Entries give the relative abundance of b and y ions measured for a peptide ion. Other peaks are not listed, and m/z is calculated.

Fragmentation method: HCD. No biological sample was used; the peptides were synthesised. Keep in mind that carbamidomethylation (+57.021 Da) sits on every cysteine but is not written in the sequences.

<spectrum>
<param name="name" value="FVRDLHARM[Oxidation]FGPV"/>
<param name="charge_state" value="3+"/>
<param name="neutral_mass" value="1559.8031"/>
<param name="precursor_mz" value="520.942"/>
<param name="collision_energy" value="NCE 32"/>
<mass>215.139 272.160 384.711 403.245 419.229 420.230 465.734 498.280 518.272 522.276 571.798 631.356 645.332 657.840 673.843 722.365 768.415 793.403</mass>
<ab>470 60 130 20 20 20 70 80 440 110 50 170 70 10 1000 40 10 90</ab>
<ann>"y2" "y3" "b6++" "b3" "y4" "b7++" "y8++" "b8++" "b4" "y9++" "b9++" "b5" "b10++" "y11++" "b11++" "y6" "b6" "y7"</ann>
</spectrum>

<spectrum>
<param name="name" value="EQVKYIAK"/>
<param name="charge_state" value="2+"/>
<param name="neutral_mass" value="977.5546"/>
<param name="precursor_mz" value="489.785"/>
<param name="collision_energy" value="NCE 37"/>
<mass>147.113 218.150 258.108 311.700 331.234 357.177 361.234 485.272 494.297 622.392 648.335 721.461 761.419</mass>
<ab>910 1000 460 30 330 90 40 40 470 390 160 290 60</ab>
<ann>"y1" "y2" "b2" "y5++" "y3" "b3" "y6++" "b4" "y4" "y5" "b5" "y6" "b6"</ann>
</spectrum>

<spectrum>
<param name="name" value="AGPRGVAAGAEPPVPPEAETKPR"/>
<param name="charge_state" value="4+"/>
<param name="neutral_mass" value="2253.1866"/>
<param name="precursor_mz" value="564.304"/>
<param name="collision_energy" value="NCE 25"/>
<mass>129.066 340.696 369.206 404.725 407.559 439.910 469.246 512.775 517.773 538.310 562.309 609.347 610.835 659.362 680.384 723.883 737.405 787.912 808.442 937.485 1024.542</mass>
<ab>10 20 90 140 40 990 160 260 20 20 20 50 170 1000 80 20 100 20 160 360 50</ab>
<ann>"b2" "b8++" "b9++" "b10++" "y11+++" "y12+++" "b11++" "y9++" "b12++" "b6" "y10++" "b7" "y11++" "y12++" "b8" "y13++" "b9" "y15++" "b10" "b11" "y9"</ann>
</spectrum>

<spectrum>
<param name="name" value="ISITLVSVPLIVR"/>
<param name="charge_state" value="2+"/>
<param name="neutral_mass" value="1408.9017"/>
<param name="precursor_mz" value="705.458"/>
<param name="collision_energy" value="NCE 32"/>
<mass>175.119 201.123 274.187 314.207 387.271 415.255 500.355 528.339 597.408 696.477 783.509 882.577 995.661 1096.709 1209.793 1296.825</mass>
<ab>80 230 20 90 30 180 30 30 460 210 1000 970 380 420 40 40</ab>
<ann>"y1" "b2" "y2" "b3" "y3" "b4" "y4" "b5" "y5" "y6" "y7" "y8" "y9" "y10" "y11" "y12"</ann>
</spectrum>

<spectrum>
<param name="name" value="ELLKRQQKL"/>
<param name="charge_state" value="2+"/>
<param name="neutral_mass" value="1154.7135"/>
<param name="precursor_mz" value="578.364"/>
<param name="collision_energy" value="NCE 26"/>
<mass>243.134 260.197 400.759 457.301 512.817 513.843 672.415 768.473 800.510 896.531 913.594</mass>
<ab>110 120 70 190 1000 110 120 50 190 130 100</ab>
<ann>"b2" "y2" "y6++" "y7++" "b8++" "y8++" "y5" "b6" "y6" "b7" "y7"</ann>
</spectrum>

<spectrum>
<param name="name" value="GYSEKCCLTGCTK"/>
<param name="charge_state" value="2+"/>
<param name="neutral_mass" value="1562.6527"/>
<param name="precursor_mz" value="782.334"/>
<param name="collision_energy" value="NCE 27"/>
<mass>147.113 221.092 248.160 308.124 437.167 465.213 564.254 566.260 628.775 672.291 679.344 725.292 753.823 839.375 998.407 999.406 1099.455 1127.501 1156.476 1256.543 1316.507 1343.575 1417.554</mass>
<ab>100 220 250 180 120 420 280 340 340 900 130 160 140 330 150 1000 190 370 110 130 170 230 120</ab>
<ann>"y1" "b2" "y2" "b3" "b4" "y4" "y9++" "y5" "y10++" "y11++" "y6" "b6" "y12++" "y7" "b8" "y8" "b9" "y9" "b10" "y10" "b11" "y11" "b12"</ann>
</spectrum>

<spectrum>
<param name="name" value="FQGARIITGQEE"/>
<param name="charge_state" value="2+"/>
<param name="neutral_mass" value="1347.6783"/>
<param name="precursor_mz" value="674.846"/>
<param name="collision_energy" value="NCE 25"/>
<mass>148.060 276.134 277.103 333.156 404.193 405.162 444.259 462.183 472.769 536.799 560.294 563.231 601.312 673.378 676.315 786.462 789.399 887.510 944.531 945.500 1016.537 1072.590 1073.559 1201.632</mass>
<ab>270 600 510 80 40 90 20 210 50 330 100 480 690 170 80 1000 30 630 230 130 40 860 980 160</ab>
<ann>"y1" "b2" "y2" "b3" "b4" "y3" "b8++" "y4" "b9++" "b10++" "b5" "y5" "y11++" "b6" "y6" "b7" "y7" "b8" "b9" "y8" "y9" "b10" "y10" "b11"</ann>
</spectrum>

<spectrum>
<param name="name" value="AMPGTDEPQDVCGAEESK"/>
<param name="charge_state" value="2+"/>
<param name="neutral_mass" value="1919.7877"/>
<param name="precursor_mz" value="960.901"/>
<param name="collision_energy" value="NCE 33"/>
<mass>147.113 203.085 234.145 363.187 492.230 563.267 610.267 620.289 702.276 780.319 811.336 859.862 879.388 925.383 994.415 1122.473 1219.526 1348.568 1463.595 1564.643 1621.665 1718.717</mass>
<ab>40 30 140 60 80 30 90 140 20 240 10 1000 160 20 120 30 630 90 50 10 20 20</ab>
<ann>"y1" "b2" "y2" "y3" "y4" "y5" "y11++" "y6" "b7" "y7" "y15++" "y16++" "y8" "y17++" "y9" "y10" "y11" "y12" "y13" "y14" "y15" "y16"</ann>
</spectrum>

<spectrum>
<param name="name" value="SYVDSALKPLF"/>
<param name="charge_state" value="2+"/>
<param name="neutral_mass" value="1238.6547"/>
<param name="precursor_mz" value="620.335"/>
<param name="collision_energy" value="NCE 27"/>
<mass>166.086 251.103 279.170 350.171 376.223 465.198 481.253 495.287 504.318 552.230 617.402 623.267 688.439 736.351 775.471 864.446 890.498 961.499 989.567 1074.583</mass>
<ab>244 1000 44 156 355 89 11 33 256 44 200 89 144 78 311 22 689 22 511 100</ab>
<ann>"y1" "b2" "y2" "b3" "y3" "b4" "b9++" "y9++" "y4" "b5" "y5" "b6" "y6" "b7" "y7" "b8" "y8" "b9" "y9" "b10"</ann>
</spectrum>

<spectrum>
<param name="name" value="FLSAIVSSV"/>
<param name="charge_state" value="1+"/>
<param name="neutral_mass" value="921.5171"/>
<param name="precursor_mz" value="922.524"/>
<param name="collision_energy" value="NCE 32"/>
<mass>205.118 261.160 292.150 348.192 419.229 532.313 631.381 718.413</mass>
<ab>89 519 101 380 1000 456 89 25</ab>
<ann>"y2" "b2" "y3" "b3" "b4" "b5" "b6" "b7"</ann>
</spectrum>

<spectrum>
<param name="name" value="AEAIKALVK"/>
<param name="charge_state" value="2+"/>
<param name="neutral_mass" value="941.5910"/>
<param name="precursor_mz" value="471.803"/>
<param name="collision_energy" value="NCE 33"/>
<mass>147.113 201.087 246.181 272.124 279.702 336.244 359.265 371.763 385.208 430.302 436.284 513.303 558.397 584.340 671.481 697.424 742.519 796.493 871.561</mass>
<ab>819 1000 170 521 21 74 149 447 181 394 192 53 670 213 426 245 894 74 96</ab>
<ann>"y1" "b2" "y2" "b3" "y5++" "y6++" "y3" "y7++" "b4" "y4" "y8++" "b5" "y5" "b6" "y6" "b7" "y7" "b8" "y8"</ann>
</spectrum>

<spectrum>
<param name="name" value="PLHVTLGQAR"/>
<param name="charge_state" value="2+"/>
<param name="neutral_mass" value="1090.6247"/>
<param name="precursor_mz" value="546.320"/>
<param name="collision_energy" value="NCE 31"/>
<mass>175.119 211.144 246.156 348.203 374.215 431.236 441.251 447.271 497.793 544.320 548.319 645.368 661.403 744.436 881.495 994.579</mass>
<ab>190 60 10 310 10 150 1000 90 140 150 40 990 10 710 290 50</ab>
<ann>"y1" "b2" "y2" "b3" "y3" "y4" "y8++" "b4" "y9++" "y5" "b5" "y6" "b6" "y7" "y8" "y9"</ann>
</spectrum>

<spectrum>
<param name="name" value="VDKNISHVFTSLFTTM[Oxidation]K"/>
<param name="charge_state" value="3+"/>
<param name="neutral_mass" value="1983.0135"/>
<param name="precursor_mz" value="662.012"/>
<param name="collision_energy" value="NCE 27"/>
<mass>147.113 215.103 294.148 395.196 397.711 447.246 457.241 496.244 520.780 571.304 614.820 643.312 657.357 664.339 671.362 707.855 744.896 756.396 764.397 794.416 795.420 821.419 843.428 885.466 893.484 942.980 944.476 1091.544 1190.613</mass>
<ab>77 231 154 154 923 1000 77 308 385 308 154 692 308 77 308 154 154 231 77 461 231 385 461 308 154 308 692 846 154</ab>
<ann>"y1" "b2" "y2" "y3" "b7++" "b8++" "b4" "y4" "b9++" "b10++" "b11++" "y5" "b6" "y11++" "b12++" "y12++" "b13++" "y6" "y13++" "b7" "b14++" "y14++" "y7" "y15++" "b8" "y16++" "y8" "y9" "y10"</ann>
</spectrum>